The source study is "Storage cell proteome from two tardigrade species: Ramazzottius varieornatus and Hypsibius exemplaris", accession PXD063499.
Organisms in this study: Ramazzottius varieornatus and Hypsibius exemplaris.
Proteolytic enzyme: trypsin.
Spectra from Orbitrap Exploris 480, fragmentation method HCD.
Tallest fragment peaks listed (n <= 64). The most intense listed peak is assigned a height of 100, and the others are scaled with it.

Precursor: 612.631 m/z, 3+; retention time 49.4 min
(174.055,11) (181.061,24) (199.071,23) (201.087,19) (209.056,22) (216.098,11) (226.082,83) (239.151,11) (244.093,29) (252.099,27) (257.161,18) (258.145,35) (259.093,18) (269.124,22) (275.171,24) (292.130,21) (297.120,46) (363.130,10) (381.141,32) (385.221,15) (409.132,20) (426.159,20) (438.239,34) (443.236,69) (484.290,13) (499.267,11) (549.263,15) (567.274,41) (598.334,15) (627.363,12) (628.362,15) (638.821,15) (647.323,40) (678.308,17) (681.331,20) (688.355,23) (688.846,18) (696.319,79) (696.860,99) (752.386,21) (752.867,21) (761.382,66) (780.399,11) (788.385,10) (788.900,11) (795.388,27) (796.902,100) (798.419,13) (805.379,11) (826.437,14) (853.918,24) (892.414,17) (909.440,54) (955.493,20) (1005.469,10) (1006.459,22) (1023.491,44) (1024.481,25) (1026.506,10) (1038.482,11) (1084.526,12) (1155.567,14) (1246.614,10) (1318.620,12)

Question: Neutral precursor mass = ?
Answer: Mass (neutral) 1834.871 Da, computed as (m/z − 1.00728) × 3.

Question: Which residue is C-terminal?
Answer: Residue: lysine (K).

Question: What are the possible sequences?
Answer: ENAEVRVENVEEYQK (0.99)

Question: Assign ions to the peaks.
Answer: internal AE at 201.087 | a2 at 216.098 | b2-H2O at 226.082 | b2 at 244.093 | y2-H2O at 257.161 | y2-NH3 at 258.145 | internal EE at 259.093 | y2 at 275.171 | internal YQ at 292.130 | b3-H2O at 297.120 | internal EVR at 385.221 | b4-H2O at 426.159 | y3 at 438.239 | internal EVRV at 484.290 | y4-H2O at 549.263 | y4 at 567.274 | y10-NH3++ at 638.821 | y10++ at 647.323 | y5-H2O at 678.308 | b6-H2O at 681.331 | y11-NH3++ at 688.355 | y5 at 696.319 | y11++ at 696.860 | y12-H2O++ at 752.386 | y12-NH3++ at 752.867 | y12++ at 761.382 | b7-H2O at 780.399 | y13-NH3++ at 788.385 | y6 at 795.388 | y13++ at 796.902 | b7 at 798.419 | y14++ at 853.918 | y7-NH3 at 892.414 | y7 at 909.440 | b9-H2O at 1023.491 | b9-NH3 at 1024.481 | y8 at 1038.482

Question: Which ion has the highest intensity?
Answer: The ion y13++ gives the peak at m/z 796.902; it corresponds to the last 13 residues (AEVRVENVEEYQK), charge 2+.

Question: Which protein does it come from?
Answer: T-complex protein 1 subunit eta (RvY_09848-1, A0A1D1VCW8, Ramazzottius varieornatus), residues 252 to 266.

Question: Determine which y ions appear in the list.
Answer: y2, y3, y4, y5, y6, y7, y8, y10, y11, y12, y13 and y14.